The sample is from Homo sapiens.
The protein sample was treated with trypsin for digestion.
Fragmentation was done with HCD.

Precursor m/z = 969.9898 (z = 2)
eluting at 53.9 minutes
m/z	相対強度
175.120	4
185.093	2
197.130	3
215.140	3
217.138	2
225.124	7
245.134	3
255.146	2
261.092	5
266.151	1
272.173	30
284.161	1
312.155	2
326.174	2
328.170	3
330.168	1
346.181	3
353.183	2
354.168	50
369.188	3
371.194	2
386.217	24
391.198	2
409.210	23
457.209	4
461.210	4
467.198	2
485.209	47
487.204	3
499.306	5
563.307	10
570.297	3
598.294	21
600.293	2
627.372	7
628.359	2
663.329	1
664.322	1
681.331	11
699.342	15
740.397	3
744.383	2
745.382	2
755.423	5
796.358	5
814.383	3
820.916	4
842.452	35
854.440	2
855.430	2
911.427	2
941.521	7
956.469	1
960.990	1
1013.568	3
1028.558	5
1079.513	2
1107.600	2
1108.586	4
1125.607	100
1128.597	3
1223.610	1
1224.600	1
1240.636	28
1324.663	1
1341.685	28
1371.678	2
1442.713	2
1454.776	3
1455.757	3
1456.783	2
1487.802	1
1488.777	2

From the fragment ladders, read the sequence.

In neutral form, the 2+ precursor at m/z 969.9898 has a mass of 1937.965 Da.

y series | from C-terminus | start H2O + H+ (19.018):
y1 175.120: +156.102 = R
y2 272.173: +97.053 = P
y3 386.217: +114.044 = N
y4 499.306: +113.089 = L/I
y6 755.423: +256.117 = possibly Q + Q
y7 842.452: +87.029 = S
y8 941.521: +99.069 = V
y9 1028.558: +87.037 = S
y10 1125.607: +97.049 = P
y11 1240.636: +115.029 = D
y12 1341.685: +101.049 = T
y13 1454.776: +113.091 = L/I
From: last y ion; to: whole peptide (MH+); difference: 484.20 = a gap, left open

b ladder, read from the N-terminal end, beginning with a proton (1.007):
b 225.124: +224.117 = a gap, left open
b 354.168: +129.044 = E
b 485.209: +131.041 = M
b 598.294: +113.085 = L/I
b 699.342: +101.048 = T
b 911.427: +212.085 = a gap that could be D + P

These singly charged ions give only part of the sequence: (224.117 Da)EMLTDPSVS(256.117 Da)LNPR. L = Leu or Ile.

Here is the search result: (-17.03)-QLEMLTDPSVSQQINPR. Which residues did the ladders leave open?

(-17.03)-QL accounts for the 224.117 gap (calc. 224.116).
QQ accounts for the 256.117 gap (calc. 256.117).
Calculated mass 1937.952 Da; observed 1937.965 Da.

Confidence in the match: high
Interpreted peaks: 1125.607: y10, 354.168: b3, 485.209: b4, 842.452: y7, 272.173: y2, 1341.685: y12, 1240.636: y11, 386.217: y3, 598.294: b5, 699.342: b6, 681.331: b6-H2O, 563.307: y10 2+, 941.521: y8, 225.124: b2, 796.358: b7-H2O, 499.306: y4, 261.092: internal-EM, 1028.558: y9, 755.423: y6, 1108.586: y10-NH3, 175.120: y1, 461.210: internal-MLTD, 1454.776: y13, 197.130: a2, 215.140: internal-LT, 328.170: internal-MLT-H2O, 369.188: y3-NH3, 346.181: internal-MLT, 570.297: a5, 245.134: internal-ML, 326.174: a3, 217.138: internal-ML-CO, 1079.513: b10-H2O, 255.146: y2-NH3, 371.194: internal-PSVS, 1107.600: y10-H2O, 312.155: internal-LTD-H2O, 467.198: b4-H2O, 911.427: b8, 185.093: internal-PS, 960.990: precursor-H2O 2+, 266.151: internal-PSV-H2O, 284.161: internal-PSV, 330.168: internal-LTD, 1223.610: y11-NH3, 1324.663: y12-NH3